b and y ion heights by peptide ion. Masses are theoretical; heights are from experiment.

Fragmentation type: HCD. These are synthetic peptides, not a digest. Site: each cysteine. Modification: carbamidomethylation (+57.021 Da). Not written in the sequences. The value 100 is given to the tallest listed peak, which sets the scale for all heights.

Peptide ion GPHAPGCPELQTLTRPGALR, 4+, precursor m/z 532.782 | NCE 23
175.12 2 y1
259.13 1 b6++
292.14 1 b3
339.14 38 b7++
363.18 6 b4
371.56 2 y10+++
385.74 4 y7++
387.67 7 b8++
409.25 4 y11+++
442.28 9 y8++
452.19 31 b9++
460.23 2 b5
484.62 100 y13+++
492.80 33 y9++
508.73 18 b10++
513.31 1 y5
517.25 7 b6
537.96 3 y14+++
556.83 61 y10++
572.76 5 b11++
589.32 2 y16+++
613.37 50 y11++
623.29 2 b12++
677.28 38 b7
677.89 14 y12++
679.83 1 b13++
726.42 94 y13++
903.38 8 b9
1016.46 2 b10

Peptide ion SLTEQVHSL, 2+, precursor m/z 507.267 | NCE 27
110.07 4 immonium H
132.10 73 y1
201.12 38 b2
219.13 7 y2
302.17 9 b3
356.19 27 y3
398.20 11 b7++
407.21 16 y7++
441.72 6 b8++
455.26 12 y4
583.32 41 y5
712.36 23 y6
795.40 9 b7
813.41 100 y7
882.43 52 b8

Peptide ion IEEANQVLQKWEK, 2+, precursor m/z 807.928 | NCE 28
147.11 26 y1
243.13 57 b2
276.16 30 y2
372.18 26 b3
443.21 14 b4
462.23 45 y3
557.26 12 b5
586.82 11 y9++
590.33 37 y4
622.34 35 y10++
685.32 22 b6
686.86 100 y11++
718.39 39 y5
734.88 5 b12++
751.39 50 y12++
784.38 26 b7
831.47 61 y6
897.47 10 b8
930.54 49 y7
1025.53 9 b9
1058.60 24 y8
1153.62 4 b10
1172.64 43 y9
1243.68 22 y10
1339.70 19 b11
1372.72 21 y11
1468.74 15 b12
1501.76 3 y12

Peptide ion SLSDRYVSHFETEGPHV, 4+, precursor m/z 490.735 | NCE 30
118.09 6 y1
201.12 16 b2
255.15 6 y2
352.20 3 y3
519.92 3 y13+++
526.74 4 y9++
538.26 2 y5
570.26 2 y10++
587.27 100 y15+++
624.97 14 y16+++
639.31 13 y6
768.35 12 y7
915.42 13 y8